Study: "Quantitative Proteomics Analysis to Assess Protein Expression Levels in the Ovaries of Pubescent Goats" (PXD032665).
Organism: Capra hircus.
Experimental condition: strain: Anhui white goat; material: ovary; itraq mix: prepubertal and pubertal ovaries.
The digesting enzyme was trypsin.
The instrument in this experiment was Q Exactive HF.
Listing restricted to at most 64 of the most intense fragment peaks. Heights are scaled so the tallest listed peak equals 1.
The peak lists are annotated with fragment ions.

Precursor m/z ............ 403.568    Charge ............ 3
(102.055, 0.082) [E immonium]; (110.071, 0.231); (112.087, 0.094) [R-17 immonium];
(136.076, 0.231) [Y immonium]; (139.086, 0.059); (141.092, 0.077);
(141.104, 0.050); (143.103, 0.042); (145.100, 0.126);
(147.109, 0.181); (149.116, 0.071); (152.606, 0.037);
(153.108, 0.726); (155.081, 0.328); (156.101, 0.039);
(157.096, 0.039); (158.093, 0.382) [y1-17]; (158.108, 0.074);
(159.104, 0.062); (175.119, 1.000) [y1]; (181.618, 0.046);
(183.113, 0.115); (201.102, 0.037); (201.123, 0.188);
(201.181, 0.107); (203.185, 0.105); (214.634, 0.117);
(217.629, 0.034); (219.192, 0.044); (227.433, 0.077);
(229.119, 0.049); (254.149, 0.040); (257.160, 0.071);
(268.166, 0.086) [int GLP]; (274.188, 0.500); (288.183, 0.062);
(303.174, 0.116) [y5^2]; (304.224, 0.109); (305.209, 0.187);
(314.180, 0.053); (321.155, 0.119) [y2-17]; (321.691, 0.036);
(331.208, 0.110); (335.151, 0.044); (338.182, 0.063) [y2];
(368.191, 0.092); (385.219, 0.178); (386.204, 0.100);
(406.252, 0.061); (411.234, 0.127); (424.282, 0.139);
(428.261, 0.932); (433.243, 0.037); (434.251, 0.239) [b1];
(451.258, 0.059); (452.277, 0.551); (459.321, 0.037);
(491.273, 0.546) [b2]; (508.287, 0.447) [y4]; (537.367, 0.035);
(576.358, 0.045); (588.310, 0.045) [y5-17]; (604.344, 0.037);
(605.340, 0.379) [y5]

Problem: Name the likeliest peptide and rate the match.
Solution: (itraq8)-EGLPGLYR, confident, 99%

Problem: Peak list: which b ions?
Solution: b1 and b2.